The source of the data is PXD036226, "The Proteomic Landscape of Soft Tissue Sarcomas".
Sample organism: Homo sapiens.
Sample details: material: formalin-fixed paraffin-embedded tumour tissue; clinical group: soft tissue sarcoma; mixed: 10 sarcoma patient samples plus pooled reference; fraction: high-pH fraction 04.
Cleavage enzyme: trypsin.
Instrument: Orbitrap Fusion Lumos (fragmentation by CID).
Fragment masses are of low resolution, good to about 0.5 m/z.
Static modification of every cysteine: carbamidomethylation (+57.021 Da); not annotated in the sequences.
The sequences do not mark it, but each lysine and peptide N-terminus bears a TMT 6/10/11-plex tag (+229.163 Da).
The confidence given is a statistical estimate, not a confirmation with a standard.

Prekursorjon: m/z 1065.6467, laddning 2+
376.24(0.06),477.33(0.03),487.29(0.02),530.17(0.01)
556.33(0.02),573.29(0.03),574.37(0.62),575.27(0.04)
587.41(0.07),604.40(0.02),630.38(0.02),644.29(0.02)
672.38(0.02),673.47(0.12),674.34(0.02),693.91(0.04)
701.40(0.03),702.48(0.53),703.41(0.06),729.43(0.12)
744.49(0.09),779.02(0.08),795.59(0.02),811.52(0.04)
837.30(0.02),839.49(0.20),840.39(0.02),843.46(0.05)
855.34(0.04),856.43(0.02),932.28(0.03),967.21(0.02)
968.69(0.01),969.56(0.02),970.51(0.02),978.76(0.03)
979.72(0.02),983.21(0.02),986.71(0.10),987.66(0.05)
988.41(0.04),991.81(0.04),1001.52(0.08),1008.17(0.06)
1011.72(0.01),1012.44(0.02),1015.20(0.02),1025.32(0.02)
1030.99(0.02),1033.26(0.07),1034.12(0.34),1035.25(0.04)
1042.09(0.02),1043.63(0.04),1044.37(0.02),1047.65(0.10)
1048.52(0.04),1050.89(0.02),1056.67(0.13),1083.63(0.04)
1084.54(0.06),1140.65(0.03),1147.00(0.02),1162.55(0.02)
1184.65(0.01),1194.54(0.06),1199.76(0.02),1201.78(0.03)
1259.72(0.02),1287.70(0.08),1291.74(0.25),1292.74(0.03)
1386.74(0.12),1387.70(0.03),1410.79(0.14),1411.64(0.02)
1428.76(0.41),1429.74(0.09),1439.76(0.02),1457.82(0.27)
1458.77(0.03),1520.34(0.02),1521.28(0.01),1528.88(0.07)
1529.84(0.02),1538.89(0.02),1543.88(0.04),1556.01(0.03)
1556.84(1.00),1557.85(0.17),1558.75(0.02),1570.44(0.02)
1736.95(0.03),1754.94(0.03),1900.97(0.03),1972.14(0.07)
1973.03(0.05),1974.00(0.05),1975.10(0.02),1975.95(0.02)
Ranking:
- KDHPFGFVAVPTK (prob. 0.99)
PTMs: only the fixed ones
Formula: C93[13C]12H163N20[15N]3O23
Error: +8.6 ppm
Intensity explained: 72%
Cleavages seen: 11 of 12
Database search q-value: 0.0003
Observed mass: 2129.279 Da
Order not fixed by the main ion series: P4-F5
Peak identities: {"y1": 376.24, "y2": 477.33, "y3": 574.37, "y4": 673.47, "y5": 744.49, "y6": 843.46, "y8": 1047.65, "y10": 1291.74, "y11": 1428.76, "y12": 1543.88, "b1": 587.41, "b2": 702.48, "b3": 839.49, "b5": 1083.63, "b6": 1140.65, "b7": 1287.70, "b8": 1386.74, "b9": 1457.82, "b9++": 729.43, "b10": 1556.84, "b10++": 779.02, "b12": 1754.94, "y11-H2O": 1410.79, "b10-H2O": 1538.89, "b12-H2O": 1736.95, "a3": 811.52, "a10": 1528.88, "parent-H2O++": 1056.67, "y3 iso1": 575.27, "y4 iso1": 674.34, "b2 iso1": 703.41, "b3 iso1": 840.39, "y8 iso1": 1048.52, "y10 iso1": 1292.74, "b8 iso1": 1387.70, "y11-H2O iso1": 1411.64, "y11 iso1": 1429.74, "b9 iso1": 1458.77, "b10 iso1": 1557.85}